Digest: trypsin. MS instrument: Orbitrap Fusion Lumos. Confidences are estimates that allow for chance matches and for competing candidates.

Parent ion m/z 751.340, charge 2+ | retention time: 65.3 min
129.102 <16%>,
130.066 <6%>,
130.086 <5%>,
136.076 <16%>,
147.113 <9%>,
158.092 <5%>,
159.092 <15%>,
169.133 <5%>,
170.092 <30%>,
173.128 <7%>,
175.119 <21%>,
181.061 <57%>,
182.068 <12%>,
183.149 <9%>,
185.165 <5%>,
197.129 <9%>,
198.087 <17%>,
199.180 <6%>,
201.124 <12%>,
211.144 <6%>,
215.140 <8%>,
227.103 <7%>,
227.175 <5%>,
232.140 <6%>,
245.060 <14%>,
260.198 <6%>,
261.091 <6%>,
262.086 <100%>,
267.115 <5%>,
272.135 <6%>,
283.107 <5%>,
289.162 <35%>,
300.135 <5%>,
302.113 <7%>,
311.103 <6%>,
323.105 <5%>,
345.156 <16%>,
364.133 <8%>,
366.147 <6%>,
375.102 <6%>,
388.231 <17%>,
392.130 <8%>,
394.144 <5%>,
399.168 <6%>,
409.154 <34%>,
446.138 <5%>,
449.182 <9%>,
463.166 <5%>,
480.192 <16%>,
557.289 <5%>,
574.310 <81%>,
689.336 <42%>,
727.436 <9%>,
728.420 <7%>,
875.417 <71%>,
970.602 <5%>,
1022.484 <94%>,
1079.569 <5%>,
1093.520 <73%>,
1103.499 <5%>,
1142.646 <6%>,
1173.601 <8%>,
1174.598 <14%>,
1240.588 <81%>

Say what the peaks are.
175.119 = y1, 232.140 = y2, 289.162 = y3, 388.231 = y4, 574.310 = y5, 689.336 = y6, 875.417 = y7, 1022.484 = y8, 1093.520 = y9, 1240.588 = y10, 262.086 = b2, 409.154 = b3, 480.192 = b4, 158.092 = y1-17, 272.135 = y3-17, 557.289 = y5-17, 198.087 = b2-64, 245.060 = b2-17, 345.156 = b3-64, 392.130 = b3-17, 463.166 = b4-17, 302.113 = WD internal, 366.147 = M(+15.99)FA internal, 449.182 = FWD internal, 159.092 = immonium W

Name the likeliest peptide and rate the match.
NM(+15.99)FAFWDWVGGR (prob. 0.99)

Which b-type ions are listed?
b2, b3 and b4.

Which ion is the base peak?
Assignment for m/z 262.086: b2, i.e. the first 2 residues (NM), charge 1+.